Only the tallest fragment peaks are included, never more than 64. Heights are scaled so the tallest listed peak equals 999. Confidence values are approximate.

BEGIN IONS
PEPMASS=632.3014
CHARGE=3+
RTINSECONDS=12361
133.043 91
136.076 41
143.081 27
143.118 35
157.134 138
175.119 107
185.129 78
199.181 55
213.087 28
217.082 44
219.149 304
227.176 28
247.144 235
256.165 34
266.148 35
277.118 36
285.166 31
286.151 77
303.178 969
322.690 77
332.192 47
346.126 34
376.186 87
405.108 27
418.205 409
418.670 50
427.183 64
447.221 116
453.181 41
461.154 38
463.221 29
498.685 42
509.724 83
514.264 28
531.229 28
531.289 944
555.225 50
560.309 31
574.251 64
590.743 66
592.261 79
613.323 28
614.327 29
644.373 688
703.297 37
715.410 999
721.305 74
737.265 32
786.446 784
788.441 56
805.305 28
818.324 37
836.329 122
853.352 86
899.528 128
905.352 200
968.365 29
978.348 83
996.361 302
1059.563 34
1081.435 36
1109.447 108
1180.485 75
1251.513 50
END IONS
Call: VFESEEDC(cam)LAAILDQR
Probability: 99%
Chemical formula: C80H127N21O30S | Theoretical neutral mass: 1893.8778 Da | Precursor mass error: +2.4 ppm | Share of listed intensity explained: 86% | Bonds covered: 14 of 15 | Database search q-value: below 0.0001 | Neutral mass: 1893.882 Da | Order taken from the database: V1-F2
Peak assignments: 175.119 y1; 303.178 y2; 418.205 y3; 531.289 y4; 266.148 y4²⁺; 644.373 y5; 322.690 y5²⁺; 715.410 y6; 786.446 y7; 899.528 y8; 1059.563 y9; 247.144 b2; 376.186 b3; 463.221 b4; 592.261 b5; 721.305 b6; 836.329 b7; 996.361 b8; 1109.447 b9; 1180.485 b10; 1251.513 b11; 285.166 y2-H2O; 286.151 y2-NH3; 514.264 y4-NH3; 574.251 b5-H2O; 703.297 b6-H2O; 818.324 b7-H2O; 978.348 b8-H2O; 219.149 a2; 968.365 a8; 143.081 int. AA; 157.134 int. LA-CO; 185.129 int. LA; 199.181 int. IL-CO; 217.082 int. ES; 227.176 int. IL; 256.165 int. LAA; 277.118 int. FE; 346.126 int. ESE; 405.108 int. EDC(cam); 461.154 int. SEED; 133.043 Imm-C(cam)

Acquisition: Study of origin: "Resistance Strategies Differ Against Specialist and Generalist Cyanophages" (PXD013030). Recorded for this sample: organism: Synechococcus; treatment: cyanophage infection. Protein cleavage by trypsin. Fragmentation was carried out by HCD, with Q Exactive as the instrument.